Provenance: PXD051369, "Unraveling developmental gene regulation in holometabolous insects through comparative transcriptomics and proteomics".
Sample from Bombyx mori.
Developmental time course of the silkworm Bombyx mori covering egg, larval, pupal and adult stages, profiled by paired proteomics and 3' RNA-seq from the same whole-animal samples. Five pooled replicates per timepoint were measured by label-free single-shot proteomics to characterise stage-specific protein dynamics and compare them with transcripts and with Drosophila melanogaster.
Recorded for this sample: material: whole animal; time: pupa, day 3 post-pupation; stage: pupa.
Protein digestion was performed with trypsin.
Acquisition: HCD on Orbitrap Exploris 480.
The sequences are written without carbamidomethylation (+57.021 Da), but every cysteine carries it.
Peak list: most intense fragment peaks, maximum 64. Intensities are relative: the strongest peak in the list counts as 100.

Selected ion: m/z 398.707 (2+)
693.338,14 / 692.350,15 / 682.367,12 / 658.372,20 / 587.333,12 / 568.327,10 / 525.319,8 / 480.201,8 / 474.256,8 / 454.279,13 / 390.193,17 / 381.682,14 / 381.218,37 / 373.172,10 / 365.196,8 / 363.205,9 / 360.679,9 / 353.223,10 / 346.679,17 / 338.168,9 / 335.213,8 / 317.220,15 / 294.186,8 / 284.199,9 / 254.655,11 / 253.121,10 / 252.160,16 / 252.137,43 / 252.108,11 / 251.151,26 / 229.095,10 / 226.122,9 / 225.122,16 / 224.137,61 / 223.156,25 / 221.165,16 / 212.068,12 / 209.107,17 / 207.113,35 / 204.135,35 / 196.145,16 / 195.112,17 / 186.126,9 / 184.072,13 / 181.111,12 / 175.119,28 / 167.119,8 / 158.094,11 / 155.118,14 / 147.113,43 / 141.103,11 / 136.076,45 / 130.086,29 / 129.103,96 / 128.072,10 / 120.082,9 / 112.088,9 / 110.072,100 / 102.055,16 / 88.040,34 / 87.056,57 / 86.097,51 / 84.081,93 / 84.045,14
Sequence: NNNHLGK
Estimated probability: 99%
Close rivals: none
Modifications: none
Chemical formula: C32H53N13O11
Calculated mass: 795.3987 Da
Share of listed intensity explained: 44%
Termini: one end was not made by the enzyme
Order taken from the database: none
Peak assignments:
- Imm-H, 110.072
- y1-H2O, 129.103
- Imm-K-NH3, 84.081
- a1, 87.056
- Imm-L/I, 86.097
- y1, 147.113
- y2, 204.135
- y1-NH3, 130.086
- prec-NH3(2+), 390.193
- y3, 317.220
- y4, 454.279
- b2-NH3, 212.068
- y6, 682.367
- y5, 568.327
- b2, 229.095
- y2-H2O, 186.126
- b4, 480.201
- internal-NHL, 365.196